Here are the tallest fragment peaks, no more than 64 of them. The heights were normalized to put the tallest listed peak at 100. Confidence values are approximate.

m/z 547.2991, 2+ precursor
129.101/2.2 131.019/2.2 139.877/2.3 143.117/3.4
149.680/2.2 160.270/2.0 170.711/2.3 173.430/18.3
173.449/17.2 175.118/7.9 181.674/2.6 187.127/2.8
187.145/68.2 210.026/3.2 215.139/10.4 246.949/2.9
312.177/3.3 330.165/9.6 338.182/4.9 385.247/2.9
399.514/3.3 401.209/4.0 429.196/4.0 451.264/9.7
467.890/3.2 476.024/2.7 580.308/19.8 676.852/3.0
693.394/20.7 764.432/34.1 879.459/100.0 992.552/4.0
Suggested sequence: TLDAIELYR [0.99]
PTMs: none | Matched intensity: 78% | Cleavages seen: 8 of 8 | Protein match: WD repeat-containing protein 35 (Wdr35, Q8BND3) | Organism: Mus musculus | Precursor neutral mass: 1092.584 Da | Order not fixed by the main ion series: none
Peaks accounted for:
129.101/2.2[?] 131.019/2.2[?] 139.877/2.3[?] 143.117/3.4[?]
149.680/2.2[?] 160.270/2.0[?] 170.711/2.3[?] 173.430/18.3[?]
173.449/17.2[?] 175.118/7.9[y1] 181.674/2.6[?] 187.127/2.8[?]
187.145/68.2[a2] 210.026/3.2[?] 215.139/10.4[b2] 246.949/2.9[?]
312.177/3.3[?] 330.165/9.6[b3] 338.182/4.9[y2] 385.247/2.9[?]
399.514/3.3[?] 401.209/4.0[b4] 429.196/4.0[internal-DAIE] 451.264/9.7[y3]
467.890/3.2[?] 476.024/2.7[?] 580.308/19.8[y4] 676.852/3.0[?]
693.394/20.7[y5] 764.432/34.1[y6] 879.459/100.0[y7] 992.552/4.0[y8]

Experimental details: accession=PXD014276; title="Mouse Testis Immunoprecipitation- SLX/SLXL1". The sample analysed here came from Mus musculus. Immunoprecipitation of SLX/SLXL1 from mouse testis lysate followed by mass spectrometry. Testes from wild type, Slx knockout, Slxl1 knockout and double knockout males were compared to identify interacting proteins. Sample conditions: material: testis lysate; treatment: SLX/SLXL1 antibody immunoprecipitation. Digest: trypsin. MS2 fragmentation method: HCD.